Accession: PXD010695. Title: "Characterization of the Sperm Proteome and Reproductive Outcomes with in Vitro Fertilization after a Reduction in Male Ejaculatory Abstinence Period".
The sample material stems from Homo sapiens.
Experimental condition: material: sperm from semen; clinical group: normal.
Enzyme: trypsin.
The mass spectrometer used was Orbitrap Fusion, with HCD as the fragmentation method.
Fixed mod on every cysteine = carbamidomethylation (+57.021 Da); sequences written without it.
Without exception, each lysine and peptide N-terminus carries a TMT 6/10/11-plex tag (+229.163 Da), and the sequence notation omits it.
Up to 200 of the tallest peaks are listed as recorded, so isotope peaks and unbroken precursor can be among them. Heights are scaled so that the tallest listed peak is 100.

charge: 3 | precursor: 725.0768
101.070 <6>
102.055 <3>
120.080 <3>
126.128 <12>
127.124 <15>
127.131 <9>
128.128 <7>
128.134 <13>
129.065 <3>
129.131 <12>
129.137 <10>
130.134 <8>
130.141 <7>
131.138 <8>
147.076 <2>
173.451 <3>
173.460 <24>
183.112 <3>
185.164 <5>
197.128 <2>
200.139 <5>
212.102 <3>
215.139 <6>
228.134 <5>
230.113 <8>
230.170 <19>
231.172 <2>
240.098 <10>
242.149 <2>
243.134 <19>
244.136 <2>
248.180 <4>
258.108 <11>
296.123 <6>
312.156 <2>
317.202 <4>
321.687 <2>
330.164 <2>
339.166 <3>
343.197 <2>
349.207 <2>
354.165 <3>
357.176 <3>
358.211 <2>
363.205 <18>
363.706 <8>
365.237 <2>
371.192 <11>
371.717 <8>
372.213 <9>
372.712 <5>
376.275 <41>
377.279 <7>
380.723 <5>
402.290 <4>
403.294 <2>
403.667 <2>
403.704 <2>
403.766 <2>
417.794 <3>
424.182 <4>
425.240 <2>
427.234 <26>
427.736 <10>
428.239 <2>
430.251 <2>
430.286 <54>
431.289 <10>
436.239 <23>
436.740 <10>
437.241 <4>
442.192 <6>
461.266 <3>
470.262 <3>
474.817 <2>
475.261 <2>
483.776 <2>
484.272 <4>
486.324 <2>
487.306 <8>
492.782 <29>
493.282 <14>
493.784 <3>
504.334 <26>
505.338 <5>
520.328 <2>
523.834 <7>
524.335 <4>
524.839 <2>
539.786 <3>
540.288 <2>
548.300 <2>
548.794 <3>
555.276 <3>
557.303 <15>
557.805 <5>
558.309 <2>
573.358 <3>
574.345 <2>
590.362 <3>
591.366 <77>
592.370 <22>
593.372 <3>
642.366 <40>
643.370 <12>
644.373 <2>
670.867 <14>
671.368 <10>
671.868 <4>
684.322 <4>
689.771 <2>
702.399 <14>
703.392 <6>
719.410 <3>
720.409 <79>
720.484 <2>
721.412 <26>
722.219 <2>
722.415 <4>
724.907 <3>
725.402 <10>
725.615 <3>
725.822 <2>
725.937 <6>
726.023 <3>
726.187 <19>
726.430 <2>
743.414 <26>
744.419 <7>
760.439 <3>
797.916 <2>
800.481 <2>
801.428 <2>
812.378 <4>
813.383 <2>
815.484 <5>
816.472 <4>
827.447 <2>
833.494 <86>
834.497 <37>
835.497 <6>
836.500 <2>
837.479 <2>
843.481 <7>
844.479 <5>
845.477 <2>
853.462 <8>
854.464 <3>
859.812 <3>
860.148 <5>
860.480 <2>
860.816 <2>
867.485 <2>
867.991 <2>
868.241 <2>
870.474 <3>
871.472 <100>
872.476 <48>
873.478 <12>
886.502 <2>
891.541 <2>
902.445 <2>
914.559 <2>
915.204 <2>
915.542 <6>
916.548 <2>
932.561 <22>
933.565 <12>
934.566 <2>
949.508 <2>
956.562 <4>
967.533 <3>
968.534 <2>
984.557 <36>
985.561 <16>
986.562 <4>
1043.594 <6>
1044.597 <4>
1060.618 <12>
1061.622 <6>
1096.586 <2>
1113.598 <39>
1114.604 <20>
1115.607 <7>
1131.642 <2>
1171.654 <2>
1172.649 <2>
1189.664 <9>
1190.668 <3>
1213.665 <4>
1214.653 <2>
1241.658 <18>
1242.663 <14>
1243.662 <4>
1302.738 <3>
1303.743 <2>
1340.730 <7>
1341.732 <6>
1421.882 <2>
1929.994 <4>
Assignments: 101.070 imm. Q, 102.055 imm. E, 126.128 tag reporter, 127.124 tag reporter, 127.131 tag reporter, 128.128 tag reporter, 128.134 tag reporter, 129.131 tag reporter, 129.137 tag reporter, 130.134 tag reporter, 130.141 tag reporter, 131.138 tag reporter, 200.139 int QV-CO, 212.102 int TQ-H2O, 215.139 int LE-CO, 228.134 int QV, 230.113 int TQ, 230.170 tag ion, 231.172 tag ion iso1, 240.098 int EQ-H2O, 242.149 int QL, 243.134 int LE, 244.136 int LE iso1, 258.108 int EQ, 312.156 int IES-H2O, 317.202 b1, 330.164 int IES, 339.166 int EQV-H2O, 343.197 int TQL, 357.176 int EQV, 371.192 int QLE, 376.275 y1, 377.279 y1 iso1, 402.290 a2, 403.294 a2 iso1, 430.286 b2, 431.289 b2 iso1, 442.192 int PDTQ, 470.262 int LEQV, 486.324 y2-H2O, 487.306 y2-NH3, 504.334 y2, 505.338 y2 iso1, 555.276 int PDTQL, 573.358 y3-H2O, 574.345 y3-NH3, 591.366 y3, 592.370 y3 iso1, 593.372 y3 iso2, 642.366 b4, 643.370 b4 iso1, 644.373 b4 iso2, 684.322 int PDTQLE, 702.399 y4-H2O, 720.409 y4, 721.412 y4 iso1, 722.415 y4 iso2, 743.414 b5, 744.419 b5 iso1, 815.484 y5-H2O, 816.472 y5-NH3, 833.494 y5, 834.497 y5 iso1, 835.497 y5 iso2, 836.500 y5 iso3, 843.481 a6, 844.479 a6 iso1, 845.477 a6 iso2, 853.462 b6-H2O, 854.464 b6-H2O iso1, 871.472 b6, 872.476 b6 iso1, 873.478 b6 iso2, 914.559 y6-H2O, 915.542 y6-NH3, 916.548 y6-NH3 iso1, 932.561 y6, 933.565 y6 iso1, 934.566 y6 iso2, 956.562 a7, 967.533 b7-NH3, 968.534 b7-NH3 iso1, 984.557 b7, 985.561 b7 iso1, 986.562 b7 iso2, 1043.594 y7-NH3, 1044.597 y7-NH3 iso1, 1060.618 y7, 1061.622 y7 iso1, 1113.598 b8, 1114.604 b8 iso1, 1115.607 b8 iso2, 1171.654 y8-H2O, 1172.649 y8-H2O iso1, 1189.664 y8, 1190.668 y8 iso1, 1213.665 a9, 1241.658 b9, 1242.663 b9 iso1, 1243.662 b9 iso2, 1302.738 y9, 1303.743 y9 iso1, 1340.730 b10, 1341.732 b10 iso1
Possible identities: {"SIPDTQLEQVIESQK": "99%"}
Modifications: only the fixed ones
Chemical formula: C89[13C]8H163N21[15N]2O32
Error: +1.9 ppm
Bonds covered: 13 of 14
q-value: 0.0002
Source protein: Long-chain-fatty-acid--CoA ligase ACSBG2 (ACSBG2, Q5FVE4)
Protein's organism: Homo sapiens
Residues the ladder does not order: P3-D4